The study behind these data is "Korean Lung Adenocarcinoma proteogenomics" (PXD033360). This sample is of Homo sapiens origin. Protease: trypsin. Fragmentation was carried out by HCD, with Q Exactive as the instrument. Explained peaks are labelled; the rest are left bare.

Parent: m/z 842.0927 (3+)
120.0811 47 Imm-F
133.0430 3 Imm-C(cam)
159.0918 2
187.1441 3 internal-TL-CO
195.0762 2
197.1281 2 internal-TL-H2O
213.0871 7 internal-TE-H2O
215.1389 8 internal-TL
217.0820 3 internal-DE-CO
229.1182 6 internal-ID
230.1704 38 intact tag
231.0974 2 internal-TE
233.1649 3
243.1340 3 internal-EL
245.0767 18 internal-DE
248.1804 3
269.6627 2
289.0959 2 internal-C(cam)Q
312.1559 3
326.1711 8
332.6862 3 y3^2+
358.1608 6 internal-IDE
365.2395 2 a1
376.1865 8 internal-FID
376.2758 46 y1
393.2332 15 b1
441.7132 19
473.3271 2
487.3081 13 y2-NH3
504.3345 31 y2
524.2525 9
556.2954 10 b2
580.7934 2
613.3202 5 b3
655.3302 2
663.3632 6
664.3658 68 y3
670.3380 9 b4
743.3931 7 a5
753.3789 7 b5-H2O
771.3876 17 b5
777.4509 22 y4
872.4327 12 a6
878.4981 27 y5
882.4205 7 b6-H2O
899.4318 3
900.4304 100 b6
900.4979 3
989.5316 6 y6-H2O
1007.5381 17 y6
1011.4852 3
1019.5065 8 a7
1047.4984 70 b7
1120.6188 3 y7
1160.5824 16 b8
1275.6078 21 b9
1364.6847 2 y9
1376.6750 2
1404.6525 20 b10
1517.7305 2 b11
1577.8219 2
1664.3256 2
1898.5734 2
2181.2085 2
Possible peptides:
  (tmt)-YYGGTEFIDELETLC(cam)QK(tmt): 99%
Modified residues: a TMT 6/10/11-plex tag on the N-terminus, carbamidomethylation on C15 and a TMT 6/10/11-plex tag on K17
Calculated mass: 2523.2609 Da
Intensity explained: 90%
Bond coverage: 16 of 16
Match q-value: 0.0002
Protein's organism: Homo sapiens
Precursor neutral mass: 2523.256 Da
Residues whose order the peaks leave open: none